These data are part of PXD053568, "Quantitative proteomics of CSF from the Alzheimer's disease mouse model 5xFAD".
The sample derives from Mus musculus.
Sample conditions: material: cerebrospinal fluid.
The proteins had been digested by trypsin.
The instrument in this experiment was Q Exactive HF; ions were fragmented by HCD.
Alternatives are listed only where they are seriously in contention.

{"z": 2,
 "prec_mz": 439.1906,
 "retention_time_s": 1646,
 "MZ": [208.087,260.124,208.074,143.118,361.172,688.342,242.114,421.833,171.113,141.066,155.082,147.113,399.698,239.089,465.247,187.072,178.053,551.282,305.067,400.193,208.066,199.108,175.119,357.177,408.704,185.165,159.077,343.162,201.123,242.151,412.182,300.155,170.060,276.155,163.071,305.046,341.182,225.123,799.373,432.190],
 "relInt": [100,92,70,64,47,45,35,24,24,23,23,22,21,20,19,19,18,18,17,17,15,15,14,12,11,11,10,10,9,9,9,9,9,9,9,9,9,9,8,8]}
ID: ADIGC(+57.02)TPGS
Estimated probability: 0.99
Other contenders: nothing close
Modified residues: carbamidomethylation on C5 | Elemental formula: C34H56N10O15S | Precursor error: +2.2 ppm | Share of listed intensity explained: 27% | Bonds covered: 6 of 8 | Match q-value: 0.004 | Observed mass: 876.367 Da | Specificity: one end was not made by the enzyme
Labelled peaks: 159.077 is a(2); 163.071 is y(2); 187.072 is b(2); 242.114 is y(3)-H2O; 260.124 is y(3); 300.155 is b(3); 343.162 is y(4)-H2O; 357.177 is b(4); 361.172 is y(4); 432.190 is internal IGC(+57.02)T